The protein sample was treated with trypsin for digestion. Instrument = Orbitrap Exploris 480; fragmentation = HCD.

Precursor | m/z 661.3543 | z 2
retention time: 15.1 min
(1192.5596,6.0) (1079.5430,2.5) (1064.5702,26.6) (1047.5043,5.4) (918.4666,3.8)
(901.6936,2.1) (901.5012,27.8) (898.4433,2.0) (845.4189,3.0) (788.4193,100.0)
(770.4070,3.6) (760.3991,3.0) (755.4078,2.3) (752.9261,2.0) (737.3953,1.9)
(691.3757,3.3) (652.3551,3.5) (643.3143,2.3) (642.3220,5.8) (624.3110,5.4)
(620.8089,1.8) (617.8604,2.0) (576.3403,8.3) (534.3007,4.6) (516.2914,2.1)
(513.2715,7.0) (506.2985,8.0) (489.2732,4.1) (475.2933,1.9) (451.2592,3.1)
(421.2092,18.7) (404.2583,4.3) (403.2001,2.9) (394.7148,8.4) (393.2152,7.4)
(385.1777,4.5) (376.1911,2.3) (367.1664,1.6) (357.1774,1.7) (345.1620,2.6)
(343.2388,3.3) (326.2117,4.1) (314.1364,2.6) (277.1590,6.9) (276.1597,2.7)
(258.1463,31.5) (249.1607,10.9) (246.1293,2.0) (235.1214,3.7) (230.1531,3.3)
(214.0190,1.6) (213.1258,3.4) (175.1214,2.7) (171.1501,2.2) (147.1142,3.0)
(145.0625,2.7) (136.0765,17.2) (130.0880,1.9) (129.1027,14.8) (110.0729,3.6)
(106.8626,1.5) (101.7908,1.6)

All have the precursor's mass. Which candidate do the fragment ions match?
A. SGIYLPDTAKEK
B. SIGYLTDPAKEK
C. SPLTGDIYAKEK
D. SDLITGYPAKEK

Option: A; peptide: SGIYLPDTAKEK.

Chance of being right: 99%
Marked peaks:
129.1027 → y1-H2O
130.0880 → y1-NH3
136.0765 → imm Y
145.0625 → b2
147.1142 → y1
230.1531 → a3
249.1607 → internal IY-CO
258.1463 → b3
276.1597 → y2
277.1590 → internal IY
314.1364 → internal PDT
385.1777 → internal PDTA
393.2152 → a4
394.7148 → y7++
403.2001 → b4-H2O
404.2583 → y3
421.2092 → b4
451.2592 → y8++
475.2933 → y4
506.2985 → a5
513.2715 → internal PDTAK
516.2914 → b5-H2O
534.3007 → b5
576.3403 → y5
652.3551 → precursor-H2O++
691.3757 → y6
770.4070 → y7-H2O
788.4193 → y7
901.5012 → y8
918.4666 → b9
1064.5702 → y9